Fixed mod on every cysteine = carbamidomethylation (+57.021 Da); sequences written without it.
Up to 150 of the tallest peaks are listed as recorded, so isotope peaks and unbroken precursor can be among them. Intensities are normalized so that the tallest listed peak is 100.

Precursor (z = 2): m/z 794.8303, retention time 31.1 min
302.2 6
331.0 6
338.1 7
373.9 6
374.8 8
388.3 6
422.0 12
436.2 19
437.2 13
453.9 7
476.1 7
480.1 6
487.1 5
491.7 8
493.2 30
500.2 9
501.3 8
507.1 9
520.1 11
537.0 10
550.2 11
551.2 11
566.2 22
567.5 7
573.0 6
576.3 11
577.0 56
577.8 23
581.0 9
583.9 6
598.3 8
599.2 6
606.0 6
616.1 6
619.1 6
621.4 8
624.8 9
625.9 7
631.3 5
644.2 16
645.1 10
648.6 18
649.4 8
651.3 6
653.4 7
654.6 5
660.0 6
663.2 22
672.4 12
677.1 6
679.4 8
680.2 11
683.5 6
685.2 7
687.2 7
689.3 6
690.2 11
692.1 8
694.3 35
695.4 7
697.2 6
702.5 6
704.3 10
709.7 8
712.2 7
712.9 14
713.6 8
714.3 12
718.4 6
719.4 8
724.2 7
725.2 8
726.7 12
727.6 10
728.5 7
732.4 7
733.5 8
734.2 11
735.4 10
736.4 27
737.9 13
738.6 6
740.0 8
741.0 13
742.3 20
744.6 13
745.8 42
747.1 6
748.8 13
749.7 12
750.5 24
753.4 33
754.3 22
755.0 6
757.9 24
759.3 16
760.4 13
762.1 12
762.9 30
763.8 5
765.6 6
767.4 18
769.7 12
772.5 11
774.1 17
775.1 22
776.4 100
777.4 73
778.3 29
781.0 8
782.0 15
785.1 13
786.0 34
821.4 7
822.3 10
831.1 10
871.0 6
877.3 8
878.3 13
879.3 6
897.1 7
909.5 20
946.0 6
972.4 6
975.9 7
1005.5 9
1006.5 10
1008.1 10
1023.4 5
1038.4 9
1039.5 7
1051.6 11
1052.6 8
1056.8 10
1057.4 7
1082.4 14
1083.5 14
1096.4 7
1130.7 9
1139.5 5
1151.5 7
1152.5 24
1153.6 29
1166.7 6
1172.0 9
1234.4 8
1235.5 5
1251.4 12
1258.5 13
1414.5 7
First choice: SNESDM[+15.9949]SQQEVYR, 99%
Modified residues: oxidation on M6
Formula: C62H97N19O28S
Error: -0.7 ppm
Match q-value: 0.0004
Neutral mass: 1587.646 Da
Stretches of unproven order: S1-E3, S4-M6
What each peak is:
* 338.1 = y2
* 566.2 = y4
* 694.3 = y5
* 822.3 = y6
* 909.5 = y7
* 1258.5 = y10
* 331.0 = b3
* 680.2 = b6
* 767.4 = b7
* 1023.4 = b9
* 1152.5 = b10
* 1251.4 = b11
* 1414.5 = b12
* 663.2 = b6-NH3
* 877.3 = b8-H2O
* 878.3 = b8-NH3
* 1234.4 = b11-NH3
* 786.0 = precursor-H2O++
* 695.4 = y5 isotope
* 879.3 = b8-NH3 isotope
* 1235.5 = b11-NH3 isotope

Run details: The proteins had been digested by trypsin. Precursor fragmentation: CID. Low-resolution MS/MS; allow 0.5 m/z on fragment masses.